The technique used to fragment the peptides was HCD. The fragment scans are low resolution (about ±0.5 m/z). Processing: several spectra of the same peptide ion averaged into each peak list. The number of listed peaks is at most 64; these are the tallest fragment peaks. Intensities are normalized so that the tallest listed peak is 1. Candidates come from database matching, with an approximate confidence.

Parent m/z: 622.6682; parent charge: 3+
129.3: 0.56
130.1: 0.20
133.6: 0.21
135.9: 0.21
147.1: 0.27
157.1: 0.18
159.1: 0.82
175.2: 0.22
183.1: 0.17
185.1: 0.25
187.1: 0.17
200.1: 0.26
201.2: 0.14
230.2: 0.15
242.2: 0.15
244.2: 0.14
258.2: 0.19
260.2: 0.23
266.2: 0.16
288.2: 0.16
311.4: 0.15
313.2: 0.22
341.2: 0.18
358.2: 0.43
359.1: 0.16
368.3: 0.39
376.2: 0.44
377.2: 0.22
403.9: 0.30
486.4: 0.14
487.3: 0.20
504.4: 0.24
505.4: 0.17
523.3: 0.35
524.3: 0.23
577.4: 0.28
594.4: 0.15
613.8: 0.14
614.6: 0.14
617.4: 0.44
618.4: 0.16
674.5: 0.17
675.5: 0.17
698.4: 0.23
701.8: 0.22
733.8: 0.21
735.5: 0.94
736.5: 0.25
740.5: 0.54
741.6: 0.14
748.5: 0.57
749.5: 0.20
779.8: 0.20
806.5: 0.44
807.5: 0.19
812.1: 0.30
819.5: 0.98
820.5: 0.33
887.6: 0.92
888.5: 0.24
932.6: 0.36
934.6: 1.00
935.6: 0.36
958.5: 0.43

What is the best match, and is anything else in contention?
1. HQQEVLAQIAMLQTQK: high

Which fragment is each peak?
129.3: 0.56 [n/a]
130.1: 0.20 [n/a]
133.6: 0.21 [b2 2+]
135.9: 0.21 [n/a]
147.1: 0.27 [y1]
157.1: 0.18 [n/a]
159.1: 0.82 [n/a]
175.2: 0.22 [n/a]
183.1: 0.17 [n/a]
185.1: 0.25 [n/a]
187.1: 0.17 [n/a]
200.1: 0.26 [n/a]
201.2: 0.14 [n/a]
230.2: 0.15 [n/a]
242.2: 0.15 [n/a]
244.2: 0.14 [n/a]
258.2: 0.19 [n/a]
260.2: 0.23 [n/a]
266.2: 0.16 [b2]
288.2: 0.16 [n/a]
311.4: 0.15 [n/a]
313.2: 0.22 [n/a]
341.2: 0.18 [n/a]
358.2: 0.43 [n/a]
359.1: 0.16 [n/a]
368.3: 0.39 [b6 2+]
376.2: 0.44 [y3]
377.2: 0.22 [n/a]
403.9: 0.30 [b7 2+]
486.4: 0.14 [y4-H2O]
487.3: 0.20 [y4-NH3]
504.4: 0.24 [y4]
505.4: 0.17 [n/a]
523.3: 0.35 [b4]
524.3: 0.23 [n/a]
577.4: 0.28 [n/a]
594.4: 0.15 [n/a]
613.8: 0.14 [n/a]
614.6: 0.14 [n/a]
617.4: 0.44 [y5]
618.4: 0.16 [y5 iso1]
674.5: 0.17 [n/a]
675.5: 0.17 [n/a]
698.4: 0.23 [n/a]
701.8: 0.22 [n/a]
733.8: 0.21 [n/a]
735.5: 0.94 [b6]
736.5: 0.25 [b6 iso1]
740.5: 0.54 [n/a]
741.6: 0.14 [n/a]
748.5: 0.57 [y6]
749.5: 0.20 [y6 iso1]
779.8: 0.20 [n/a]
806.5: 0.44 [b7]
807.5: 0.19 [b7 iso1]
812.1: 0.30 [n/a]
819.5: 0.98 [y7]
820.5: 0.33 [y7 iso1]
887.6: 0.92 [n/a]
888.5: 0.24 [n/a]
932.6: 0.36 [y8]
934.6: 1.00 [b8]
935.6: 0.36 [b8 iso1]
958.5: 0.43 [n/a]

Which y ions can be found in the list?
y1, y3, y4, y5, y6, y7 and y8.

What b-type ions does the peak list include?
b2, b4, b6, b7 and b8.

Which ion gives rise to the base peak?
The ion at m/z 934.6 is b8, corresponding to the first 8 residues (HQQEVLAQ), charge 1+.

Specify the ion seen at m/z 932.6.
m/z: 932.6 | Ion: y8 | Description: the last 8 residues (IAMLQTQK), charge 1+